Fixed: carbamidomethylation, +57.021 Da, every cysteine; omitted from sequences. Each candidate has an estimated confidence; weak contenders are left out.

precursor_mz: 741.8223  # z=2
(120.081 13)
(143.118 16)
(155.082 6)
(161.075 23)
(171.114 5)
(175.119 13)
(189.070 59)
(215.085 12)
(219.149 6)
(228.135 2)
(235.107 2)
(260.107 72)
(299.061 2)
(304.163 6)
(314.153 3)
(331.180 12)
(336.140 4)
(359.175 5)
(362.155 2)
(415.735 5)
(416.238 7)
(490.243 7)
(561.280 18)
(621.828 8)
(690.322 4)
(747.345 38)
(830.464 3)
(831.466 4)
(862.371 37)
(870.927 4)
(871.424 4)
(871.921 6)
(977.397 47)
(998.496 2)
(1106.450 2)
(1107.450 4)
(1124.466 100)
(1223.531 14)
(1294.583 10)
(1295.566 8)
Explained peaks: 120.081 -> imm(F); 143.118 -> int AV-CO; 161.075 -> a2; 171.114 -> int AV; 175.119 -> y1; 189.070 -> b2; 260.107 -> b3; 304.163 -> y2; 331.180 -> a4; 359.175 -> b4; 490.243 -> y3; 561.280 -> y4; 690.322 -> y5; 747.345 -> y6; 862.371 -> y7; 977.397 -> y8; 1106.450 -> y9-H2O; 1107.450 -> y9-NH3; 1124.466 -> y9; 1223.531 -> y10; 1294.583 -> y11
Likeliest peptide: GMAVFDDGEAWER (confidence 99%)
Calculated mass: 1481.6245 Da
Precursor mass error: +3.7 ppm
Share of listed intensity explained: 85%
Backbone bonds with an ion: 11 of 12
Protein: Oxidoreductase, Gfo/Idh/MocA family (BruAb1_1589, Q57BS0)
Species: Brucella abortus

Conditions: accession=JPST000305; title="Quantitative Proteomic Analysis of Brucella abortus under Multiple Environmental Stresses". The sample material stems from Brucella abortus. Sample conditions: strain: 104-M; material: cells. The enzyme used for digestion was trypsin. MS used: Q Exactive.